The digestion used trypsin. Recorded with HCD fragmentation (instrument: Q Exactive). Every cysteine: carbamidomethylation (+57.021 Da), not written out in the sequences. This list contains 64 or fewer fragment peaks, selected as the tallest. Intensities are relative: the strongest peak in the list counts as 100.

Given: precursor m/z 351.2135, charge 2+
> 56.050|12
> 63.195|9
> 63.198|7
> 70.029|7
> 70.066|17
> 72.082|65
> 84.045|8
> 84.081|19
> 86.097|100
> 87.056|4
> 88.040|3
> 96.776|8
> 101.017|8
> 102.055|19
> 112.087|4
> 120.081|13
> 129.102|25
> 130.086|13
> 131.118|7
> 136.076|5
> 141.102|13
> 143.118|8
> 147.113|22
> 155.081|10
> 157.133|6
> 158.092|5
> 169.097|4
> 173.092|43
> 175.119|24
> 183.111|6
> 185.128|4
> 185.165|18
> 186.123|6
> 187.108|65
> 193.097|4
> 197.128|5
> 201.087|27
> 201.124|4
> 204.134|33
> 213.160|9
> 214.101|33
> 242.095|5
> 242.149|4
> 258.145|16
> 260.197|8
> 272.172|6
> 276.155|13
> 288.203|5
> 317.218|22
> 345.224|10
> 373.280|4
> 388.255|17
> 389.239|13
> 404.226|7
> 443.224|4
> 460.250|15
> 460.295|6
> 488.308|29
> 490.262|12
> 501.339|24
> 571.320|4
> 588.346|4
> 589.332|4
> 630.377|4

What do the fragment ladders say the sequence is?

From precursor m/z 351.2135 and charge 2+, the neutral mass comes to 700.412 Da.

Start at 19.018 (water plus a proton) and follow the y series from the C-terminus:
y1 147.113: +128.095 = K
y2 260.197: +113.084 = L/I
y3 317.218: +57.021 = G
y4 388.255: +71.037 = A
y6 630.377: +242.122 = a gap consistent with E + L/I, or K + N
From the final y ion to the full peptide (MH+): 71.04 = A

Combined: A{242.122}AGLK. These steps give only the mass of each gap. Leu and Ile weigh the same, so both are written L.

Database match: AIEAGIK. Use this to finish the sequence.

- IE: calculated 242.127, observed 242.122
Calculated mass 700.412 Da; observed 700.412 Da.

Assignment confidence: very likely
Ions assigned:
| m/z | ion |
|---|---|
| 84.045 | E-H2O immonium |
| 84.081 | K-NH3 immonium |
| 86.097 | L/I immonium |
| 102.055 | E immonium |
| 129.102 | y1-H2O |
| 130.086 | y1-NH3 |
| 147.113 | y1 |
| 157.133 | a2 |
| 185.128 | b2 |
| 242.149 | internal AGI |
| 260.197 | y2 |
| 317.218 | y3 |
| 388.255 | y4 |
| 630.377 | y6 |